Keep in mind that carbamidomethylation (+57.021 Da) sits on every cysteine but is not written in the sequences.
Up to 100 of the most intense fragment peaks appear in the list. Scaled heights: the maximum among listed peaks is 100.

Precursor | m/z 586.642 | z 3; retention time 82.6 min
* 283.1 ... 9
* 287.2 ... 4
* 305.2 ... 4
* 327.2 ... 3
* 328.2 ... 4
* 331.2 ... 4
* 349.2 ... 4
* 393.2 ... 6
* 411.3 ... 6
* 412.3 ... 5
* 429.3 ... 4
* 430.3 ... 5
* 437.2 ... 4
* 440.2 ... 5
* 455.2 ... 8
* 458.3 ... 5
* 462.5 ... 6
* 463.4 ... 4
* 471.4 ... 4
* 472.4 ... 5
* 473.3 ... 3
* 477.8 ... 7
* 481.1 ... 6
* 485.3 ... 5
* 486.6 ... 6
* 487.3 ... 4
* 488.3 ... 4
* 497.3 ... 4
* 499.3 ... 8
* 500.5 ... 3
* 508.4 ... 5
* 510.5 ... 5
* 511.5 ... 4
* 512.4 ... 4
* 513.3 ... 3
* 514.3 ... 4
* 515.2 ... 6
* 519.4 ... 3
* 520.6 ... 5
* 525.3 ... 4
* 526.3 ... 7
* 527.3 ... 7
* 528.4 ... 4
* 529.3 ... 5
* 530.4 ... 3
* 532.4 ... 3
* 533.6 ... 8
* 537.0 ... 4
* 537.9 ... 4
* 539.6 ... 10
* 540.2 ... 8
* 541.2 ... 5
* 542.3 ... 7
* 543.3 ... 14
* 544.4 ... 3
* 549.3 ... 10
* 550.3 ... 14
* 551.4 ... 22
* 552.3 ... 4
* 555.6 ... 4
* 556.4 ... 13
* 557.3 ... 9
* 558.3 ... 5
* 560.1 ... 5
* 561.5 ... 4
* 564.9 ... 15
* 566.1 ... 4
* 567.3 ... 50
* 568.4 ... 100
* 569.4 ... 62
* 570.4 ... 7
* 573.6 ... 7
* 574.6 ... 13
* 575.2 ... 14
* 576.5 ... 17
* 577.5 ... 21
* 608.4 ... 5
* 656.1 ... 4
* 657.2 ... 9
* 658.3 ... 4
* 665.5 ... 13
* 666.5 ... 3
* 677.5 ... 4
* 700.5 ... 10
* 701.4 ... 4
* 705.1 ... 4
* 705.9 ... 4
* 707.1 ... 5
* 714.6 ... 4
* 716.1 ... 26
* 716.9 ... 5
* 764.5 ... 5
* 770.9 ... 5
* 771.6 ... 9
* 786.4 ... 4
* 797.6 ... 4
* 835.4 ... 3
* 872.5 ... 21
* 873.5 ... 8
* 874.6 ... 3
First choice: (+27.99)-LGETYKDHENIVIAK
Confidence in the match: strong, 85%
Other possibilities: none of these (very weak, 15%)
Mods: formylation on the N-terminus
Formula: C78H124N20O26
Bond coverage: 8 of 14
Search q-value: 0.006
Source protein: Protein disulfide-isomerase (P4HB, P07237)
Location: 410-424
Organism: Homo sapiens
Observed mass: 1756.904 Da
Order not shown by the fragments: L1-E3, Y5-D7, I13-K15
Peak identities:
  331.2 y3
  430.3 y4
  543.3 y5
  657.2 y6
  786.4 y7
  665.5 y11²⁺
  716.1 y12²⁺
  328.2 b3
  429.3 b4
  835.4 b7
  551.4 b9²⁺
  544.4 y5 iso1
  658.3 y6 iso1

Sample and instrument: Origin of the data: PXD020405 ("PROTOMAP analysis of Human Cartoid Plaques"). Organism: Homo sapiens. The sample: material: carotid atherosclerotic plaque tissue; clinical group: carotid atherosclerosis; method: SDS-PAGE in-gel tryptic digest, label-free LC-MS/MS; fraction: gel band 9. Protease used: trypsin. Fragmentation method: CID. Fragment masses are of low resolution, good to about 0.5 m/z.